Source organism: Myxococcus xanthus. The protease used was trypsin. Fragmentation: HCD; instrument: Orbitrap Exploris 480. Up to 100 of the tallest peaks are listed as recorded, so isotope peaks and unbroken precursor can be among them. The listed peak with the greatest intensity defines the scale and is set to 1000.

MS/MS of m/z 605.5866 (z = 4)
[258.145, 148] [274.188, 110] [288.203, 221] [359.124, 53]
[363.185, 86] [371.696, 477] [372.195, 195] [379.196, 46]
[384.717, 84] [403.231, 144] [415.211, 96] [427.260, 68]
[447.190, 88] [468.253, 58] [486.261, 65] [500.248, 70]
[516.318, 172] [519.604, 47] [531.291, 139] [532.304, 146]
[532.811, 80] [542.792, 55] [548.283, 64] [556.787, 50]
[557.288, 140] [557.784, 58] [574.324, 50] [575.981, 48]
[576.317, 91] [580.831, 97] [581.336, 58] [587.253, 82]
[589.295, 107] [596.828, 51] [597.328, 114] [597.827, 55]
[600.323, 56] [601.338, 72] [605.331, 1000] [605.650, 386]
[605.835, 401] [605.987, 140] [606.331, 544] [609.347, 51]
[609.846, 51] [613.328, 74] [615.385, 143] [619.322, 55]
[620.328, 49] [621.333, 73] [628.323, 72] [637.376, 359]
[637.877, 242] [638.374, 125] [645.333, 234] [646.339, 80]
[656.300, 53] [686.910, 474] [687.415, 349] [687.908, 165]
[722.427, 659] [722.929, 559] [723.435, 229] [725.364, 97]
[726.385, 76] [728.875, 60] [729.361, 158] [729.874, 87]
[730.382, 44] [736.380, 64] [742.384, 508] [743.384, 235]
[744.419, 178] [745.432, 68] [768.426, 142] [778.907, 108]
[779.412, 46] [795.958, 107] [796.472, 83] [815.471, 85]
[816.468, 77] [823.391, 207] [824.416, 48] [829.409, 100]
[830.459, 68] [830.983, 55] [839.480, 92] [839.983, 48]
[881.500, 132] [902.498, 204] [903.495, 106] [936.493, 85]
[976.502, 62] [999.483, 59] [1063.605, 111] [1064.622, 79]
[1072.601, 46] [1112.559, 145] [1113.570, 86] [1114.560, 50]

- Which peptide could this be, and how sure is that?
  {"LLSHYRPPVPIVAFSPNQEVR": "99%"}

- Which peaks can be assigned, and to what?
    274.188 y2+
  363.185 y6-NH3++
  371.696 y6++
  372.195 y6++ 13C
  403.231 y3+
  415.211 y7++
  531.291 y4+
  532.304 b9++
  532.811 b9++ 13C
  580.831 b10++
  581.336 b10++ 13C
  601.338 parent-NH3++++
  621.333 y11-H2O++
  637.376 b11++
  637.877 b11++ 13C
  638.374 b11++ 13C2
  645.333 y5+
  646.339 y5+ 13C
  686.910 b12++
  687.415 b12++ 13C
  722.427 b13++
  722.929 b13++ 13C
  723.435 b13++ 13C2
  725.364 y6-NH3+
  742.384 y6+
  743.384 y6+ 13C
  795.958 b14++
  829.409 y7+
  839.480 b15++
  839.983 b15++ 13C
  1063.605 b9+
Probably co-isolated: AAETLAADGISAEVIDLR (3+, m/z 605.65): y2+ 288.203, y4+ 516.318, y5+ 615.385, y8+ 902.498, y10+ 1072.601